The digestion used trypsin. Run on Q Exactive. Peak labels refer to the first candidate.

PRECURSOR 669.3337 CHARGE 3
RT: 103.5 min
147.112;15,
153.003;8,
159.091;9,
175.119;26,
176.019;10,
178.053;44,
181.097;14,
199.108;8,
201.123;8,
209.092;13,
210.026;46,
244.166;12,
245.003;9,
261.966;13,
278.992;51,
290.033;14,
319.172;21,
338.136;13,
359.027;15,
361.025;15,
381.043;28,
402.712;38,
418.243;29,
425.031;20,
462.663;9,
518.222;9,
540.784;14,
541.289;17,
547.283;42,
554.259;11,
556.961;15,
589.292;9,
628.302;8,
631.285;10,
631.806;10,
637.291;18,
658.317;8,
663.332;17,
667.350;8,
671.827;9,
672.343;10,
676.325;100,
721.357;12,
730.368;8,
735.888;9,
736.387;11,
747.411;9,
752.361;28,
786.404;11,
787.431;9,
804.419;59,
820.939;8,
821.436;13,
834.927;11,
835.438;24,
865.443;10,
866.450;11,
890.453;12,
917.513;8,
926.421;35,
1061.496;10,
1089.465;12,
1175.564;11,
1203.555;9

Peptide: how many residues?
17 residues.

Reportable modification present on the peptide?
Yes, record cyclisation to pyroglutamate on the N-terminus.

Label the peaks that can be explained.
| m/z | ion |
|---|---|
| 175.119 | y1 +R |
| 319.172 | y3 +GS |
| 418.243 | y4 +V |
| 547.283 | y5 +E |
| 676.325 | y6 +E |
| 804.419 | y7 +K |
| 402.712 | y7²⁺ |
| 917.513 | y8 +L |
| 540.784 | y9²⁺ +Y |
| 671.827 | y11²⁺ +FD |
| 735.888 | y12²⁺ +K |
| 786.404 | y13²⁺ +T |
| 834.927 | y14²⁺ +P |
| 556.961 | y14³⁺ |
| 209.092 | b2 +(pyro)-QP |
| 338.136 | b3 +E |
| 926.421 | b8 |
| 730.368 | b12²⁺ |
| 658.317 | y6-H2O |
| 589.292 | y10-H2O²⁺ |
| 890.453 | y15-H2O²⁺ |
| 518.222 | b5-H2O |
| 721.357 | b12-H2O²⁺ |
| 181.097 | a2 |
| 663.332 | precursor-H2O³⁺ |
| 199.108 | int. PT |
| 554.259 | int. KFDY |
| 752.361 | int. PTKFDY |
| 541.289 | y9²⁺ 13C |
| 736.387 | y12²⁺ 13C |

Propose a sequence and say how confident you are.
(pyro)-QPEPTKFDYLKEEVGSR - 99%